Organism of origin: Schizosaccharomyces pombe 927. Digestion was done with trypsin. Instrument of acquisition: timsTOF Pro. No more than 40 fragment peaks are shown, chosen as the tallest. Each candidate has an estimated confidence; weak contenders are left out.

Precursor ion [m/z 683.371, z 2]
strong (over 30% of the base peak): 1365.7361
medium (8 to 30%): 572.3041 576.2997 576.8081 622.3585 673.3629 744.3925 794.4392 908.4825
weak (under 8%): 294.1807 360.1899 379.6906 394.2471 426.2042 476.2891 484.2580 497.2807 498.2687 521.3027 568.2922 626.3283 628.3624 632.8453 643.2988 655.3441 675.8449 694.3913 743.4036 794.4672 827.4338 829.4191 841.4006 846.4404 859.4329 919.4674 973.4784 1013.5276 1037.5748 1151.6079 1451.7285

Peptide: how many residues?
12 residues in total.

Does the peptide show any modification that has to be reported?
No modifications to list.

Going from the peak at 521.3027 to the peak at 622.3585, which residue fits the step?
The residue mass of threonine (T) is 101.0477, which matches the gap of 101.0558.

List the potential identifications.
- TLDKNTATQVFK, very strong, 99%

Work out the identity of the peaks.
294.1807: y2+; 521.3027: y4+; 572.3041: b5+; 576.2997: y10++; 622.3585: y5+; 632.8453: y11++; 655.3441: b6-H2O+; 673.3629: b6+; 744.3925: b7+; 794.4392: y7+; 827.4338: b8-H2O+; 908.4825: y8+; 973.4784: b9+; 1151.6079: y10+; 1365.7361: prec+

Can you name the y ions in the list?
y2, y4, y5, y7, y8, y10 and y11.

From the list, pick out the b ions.
b5, b6, b7 and b9.

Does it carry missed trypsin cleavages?
Yes: after K4 (1 in all).

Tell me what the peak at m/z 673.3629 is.
m/z 673.3629 is assigned as b6+, that is, the first 6 residues (TLDKNT), charge 1+.